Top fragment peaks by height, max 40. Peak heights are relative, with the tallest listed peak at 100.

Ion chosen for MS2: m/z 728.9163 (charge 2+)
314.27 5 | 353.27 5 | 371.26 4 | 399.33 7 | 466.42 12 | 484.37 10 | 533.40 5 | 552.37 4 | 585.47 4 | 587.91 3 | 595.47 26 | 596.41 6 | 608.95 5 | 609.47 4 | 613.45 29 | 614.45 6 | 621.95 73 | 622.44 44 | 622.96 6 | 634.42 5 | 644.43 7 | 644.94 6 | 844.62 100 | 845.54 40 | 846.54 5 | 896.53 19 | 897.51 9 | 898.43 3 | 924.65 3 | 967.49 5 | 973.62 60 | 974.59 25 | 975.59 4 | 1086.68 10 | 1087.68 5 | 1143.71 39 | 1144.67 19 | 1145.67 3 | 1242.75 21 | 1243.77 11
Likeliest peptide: TIVGLEPLTSGELK, probability 99%
Modifications: none | Error: -0.3 ppm | Matched intensity: 81% | Backbone bonds with an ion: 7 of 13 | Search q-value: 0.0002 | Taxon: Bifidobacterium longum | Precursor neutral mass: 1455.818 Da | Order not shown by the fragments: T1-I2, P7-L8, S10-K14
Identified fragments:
314.27 5 b3 | 353.27 5 b4-18 | 371.26 4 none | 399.33 7 none | 466.42 12 b5-18 | 484.37 10 b5 | 533.40 5 y5 | 552.37 4 none | 585.47 4 a6 | 587.91 3 none | 595.47 26 b6-18 | 596.41 6 none | 608.95 5 none | 609.47 4 none | 613.45 29 b6 | 614.45 6 b6 M+1 | 621.95 73 y12^2+ | 622.44 44 none | 622.96 6 none | 634.42 5 y6 | 644.43 7 none | 644.94 6 none | 844.62 100 y8 | 845.54 40 y8 M+1 | 846.54 5 none | 896.53 19 a9 | 897.51 9 none | 898.43 3 none | 924.65 3 b9 | 967.49 5 none | 973.62 60 y9 | 974.59 25 y9 M+1 | 975.59 4 none | 1086.68 10 y10 | 1087.68 5 y10 M+1 | 1143.71 39 y11 | 1144.67 19 y11 M+1 | 1145.67 3 none | 1242.75 21 y12 | 1243.77 11 y12 M+1

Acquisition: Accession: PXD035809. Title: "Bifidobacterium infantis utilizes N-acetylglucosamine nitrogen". Species in the dataset: Bifidobacterium longum subsp. infantis and Bifidobacterium longum subsp. infantis ATCC 15697 = JCM 1222 = DSM 20088. Recorded for this sample: strain: ATCC 15697 (UMA 272); material: cells; medium: modified MRS with L-cysteine 0.03% only; time: mid-exponential phase. Protease: trypsin. The measurements were made on Orbitrap Fusion. The fragment scans are low resolution (about ±0.5 m/z).